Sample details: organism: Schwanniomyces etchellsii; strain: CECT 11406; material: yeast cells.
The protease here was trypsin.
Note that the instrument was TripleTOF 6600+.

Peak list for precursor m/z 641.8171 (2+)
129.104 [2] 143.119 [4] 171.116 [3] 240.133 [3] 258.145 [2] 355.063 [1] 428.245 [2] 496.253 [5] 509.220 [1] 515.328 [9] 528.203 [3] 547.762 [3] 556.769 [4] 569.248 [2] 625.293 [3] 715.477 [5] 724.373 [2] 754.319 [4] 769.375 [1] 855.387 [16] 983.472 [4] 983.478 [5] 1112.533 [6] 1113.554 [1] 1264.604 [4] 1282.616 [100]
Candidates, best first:
1. AVEKTEESAYR: 99%
Elemental formula: C54H87N15O21
Precursor mass error: -0.3 ppm
Explained intensity: 25%
Observed mass: 1281.620 Da
What each peak is:
496.253,y4
625.293,y5
855.387,y7
983.478,y8
1112.533,y9
556.769,y9++
428.245,b4
547.762,y9-H2O++
769.375,b7-H2O
143.119,a2